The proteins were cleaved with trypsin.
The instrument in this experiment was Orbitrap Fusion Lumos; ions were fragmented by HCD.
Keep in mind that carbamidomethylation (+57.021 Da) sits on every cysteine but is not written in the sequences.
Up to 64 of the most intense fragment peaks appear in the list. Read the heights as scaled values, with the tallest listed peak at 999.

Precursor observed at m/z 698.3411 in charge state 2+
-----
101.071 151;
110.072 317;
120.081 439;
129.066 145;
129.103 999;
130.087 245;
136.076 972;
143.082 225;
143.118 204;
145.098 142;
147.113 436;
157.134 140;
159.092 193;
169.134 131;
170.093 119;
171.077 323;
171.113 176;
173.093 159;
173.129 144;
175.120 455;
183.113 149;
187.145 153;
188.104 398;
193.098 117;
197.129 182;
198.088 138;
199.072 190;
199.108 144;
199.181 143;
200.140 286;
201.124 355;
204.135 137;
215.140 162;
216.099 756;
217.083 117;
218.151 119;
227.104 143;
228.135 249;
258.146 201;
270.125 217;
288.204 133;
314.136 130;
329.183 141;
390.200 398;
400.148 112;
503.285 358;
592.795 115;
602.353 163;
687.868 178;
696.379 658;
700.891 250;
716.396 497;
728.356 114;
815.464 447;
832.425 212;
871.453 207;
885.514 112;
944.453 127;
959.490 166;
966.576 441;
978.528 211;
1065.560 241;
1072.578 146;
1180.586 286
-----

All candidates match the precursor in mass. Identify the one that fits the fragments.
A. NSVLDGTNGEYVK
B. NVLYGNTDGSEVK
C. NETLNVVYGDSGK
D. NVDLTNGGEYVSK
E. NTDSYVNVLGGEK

Which one? E, NTDSYVNVLGGEK. Tally of matched b and y ions: 1 for A, 1 for B, 2 for C, 1 for D and 10 for E.

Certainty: 99%
Marked peaks:
129.103  y1-H2O
130.087  y1-NH3
136.076  immonium Y
147.113  y1
188.104  a2
198.088  b2-H2O
199.072  b2-NH3
216.099  b2
228.135  internal LGG
258.146  y2-H2O
390.200  y4
400.148  b4-H2O
503.285  y5
602.353  y6
716.396  y7
815.464  y8
978.528  y9
1065.560  y10
1180.586  y11